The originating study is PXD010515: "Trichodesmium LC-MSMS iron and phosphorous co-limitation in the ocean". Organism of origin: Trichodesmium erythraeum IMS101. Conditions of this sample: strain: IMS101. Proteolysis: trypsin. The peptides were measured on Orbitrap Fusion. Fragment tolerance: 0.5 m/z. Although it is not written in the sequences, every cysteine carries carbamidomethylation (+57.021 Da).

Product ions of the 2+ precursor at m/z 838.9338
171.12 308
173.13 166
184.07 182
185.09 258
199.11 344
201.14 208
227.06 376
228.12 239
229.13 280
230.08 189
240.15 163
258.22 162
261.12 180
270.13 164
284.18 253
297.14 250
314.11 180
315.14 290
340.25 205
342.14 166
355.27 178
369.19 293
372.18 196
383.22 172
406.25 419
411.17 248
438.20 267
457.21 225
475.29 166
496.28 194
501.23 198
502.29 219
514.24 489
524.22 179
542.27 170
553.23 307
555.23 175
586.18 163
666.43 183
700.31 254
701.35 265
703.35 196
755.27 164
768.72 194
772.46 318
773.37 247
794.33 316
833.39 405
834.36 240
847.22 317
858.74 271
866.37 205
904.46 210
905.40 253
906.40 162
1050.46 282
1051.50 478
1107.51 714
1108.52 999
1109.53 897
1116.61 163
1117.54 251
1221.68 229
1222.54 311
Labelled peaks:
- b2, 173.13
- a4, 315.14
- a5, 372.18
- y4, 406.25
- b6, 457.21
- a7, 542.27
- y5, 553.23
- y6, 666.43
- y7, 794.33
- b11-17, 866.37
- y10, 1050.46
- y11, 1107.51
Top candidate: GDGIGGIGGQAQLFTSAK - 98%
Modified residues: none
Explained intensity: 20%
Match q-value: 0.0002
Species: Trichodesmium erythraeum